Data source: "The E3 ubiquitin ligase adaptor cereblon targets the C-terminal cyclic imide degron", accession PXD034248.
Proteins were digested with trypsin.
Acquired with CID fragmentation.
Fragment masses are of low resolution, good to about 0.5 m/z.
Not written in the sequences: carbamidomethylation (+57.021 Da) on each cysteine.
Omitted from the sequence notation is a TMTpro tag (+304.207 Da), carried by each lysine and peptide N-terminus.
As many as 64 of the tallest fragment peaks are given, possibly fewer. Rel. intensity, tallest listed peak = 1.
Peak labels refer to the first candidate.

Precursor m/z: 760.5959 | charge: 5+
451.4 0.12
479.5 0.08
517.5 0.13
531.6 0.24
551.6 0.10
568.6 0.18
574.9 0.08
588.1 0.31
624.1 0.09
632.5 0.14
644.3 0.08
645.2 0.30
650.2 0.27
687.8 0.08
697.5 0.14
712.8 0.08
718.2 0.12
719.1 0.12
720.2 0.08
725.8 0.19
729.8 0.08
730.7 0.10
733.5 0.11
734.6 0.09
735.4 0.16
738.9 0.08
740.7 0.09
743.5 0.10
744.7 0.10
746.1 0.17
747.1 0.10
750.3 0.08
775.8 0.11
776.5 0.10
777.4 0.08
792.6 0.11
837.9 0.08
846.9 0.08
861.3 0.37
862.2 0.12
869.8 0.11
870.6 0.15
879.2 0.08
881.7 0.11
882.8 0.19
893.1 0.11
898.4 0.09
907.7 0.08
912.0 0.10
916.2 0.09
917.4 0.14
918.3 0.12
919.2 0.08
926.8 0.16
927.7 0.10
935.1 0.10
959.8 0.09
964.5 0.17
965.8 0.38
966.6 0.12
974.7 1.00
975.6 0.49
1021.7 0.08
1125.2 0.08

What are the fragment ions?
y5 = 645.2 | y10²⁺ = 574.9 | y12²⁺ +YL = 712.8 | y17²⁺ = 974.7 | y20²⁺ +TSL = 1125.2 | b4²⁺ = 531.6 | b5²⁺ +I = 588.1 | b11²⁺ = 926.8 | b21³⁺ = 965.8

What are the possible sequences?
KPNIINFDTSLPTSHTYLGADMEEFHGR, 0.85

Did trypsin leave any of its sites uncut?
Missed cleavages: none.